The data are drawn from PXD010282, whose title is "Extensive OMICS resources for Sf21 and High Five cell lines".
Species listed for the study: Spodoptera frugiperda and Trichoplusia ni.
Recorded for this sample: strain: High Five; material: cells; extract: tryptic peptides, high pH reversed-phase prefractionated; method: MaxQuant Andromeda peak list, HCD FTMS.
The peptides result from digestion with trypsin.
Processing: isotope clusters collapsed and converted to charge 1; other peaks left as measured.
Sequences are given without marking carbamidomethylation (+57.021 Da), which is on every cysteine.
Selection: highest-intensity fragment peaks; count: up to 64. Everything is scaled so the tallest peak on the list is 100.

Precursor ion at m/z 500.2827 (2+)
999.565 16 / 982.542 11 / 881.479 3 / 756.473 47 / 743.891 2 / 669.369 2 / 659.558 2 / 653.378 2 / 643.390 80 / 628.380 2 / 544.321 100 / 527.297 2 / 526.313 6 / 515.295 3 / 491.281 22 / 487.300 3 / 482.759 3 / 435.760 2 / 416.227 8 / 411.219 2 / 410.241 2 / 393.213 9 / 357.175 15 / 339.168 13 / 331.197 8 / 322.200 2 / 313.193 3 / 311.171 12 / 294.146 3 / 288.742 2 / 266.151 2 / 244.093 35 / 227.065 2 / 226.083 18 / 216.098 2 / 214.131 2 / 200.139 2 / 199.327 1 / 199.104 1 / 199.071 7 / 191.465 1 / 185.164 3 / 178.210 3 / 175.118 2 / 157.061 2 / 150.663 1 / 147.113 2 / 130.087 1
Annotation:
- y1 +K, 147.113
- y3 +PS, 331.197
- y4 +R, 487.300
- y5 +G, 544.321
- y6 +V, 643.390
- y6^2, 322.200
- y7 +L, 756.473
- y8^2 +N, 435.760
- b2 +EN, 244.093
- b3 +L, 357.175
- b6 +VGR, 669.369
- y1-NH3, 130.087
- y5-H2O, 526.313
- y5-NH3, 527.297
- b2-H2O, 226.083
- b2-NH3, 227.065
- b3-H2O, 339.168
- a2, 216.098
- parent-H2O^2, 491.281
- parent, 999.565
- int GR, 214.131
Leading candidate: ENLVGRPSK
ID confidence: 0.99
Other candidates: n/a
Theoretical neutral mass: 998.5509 Da
Precursor error: -0.0 ppm
Cleavages seen: 7 of 8
Residues the ladder does not order: P7-S8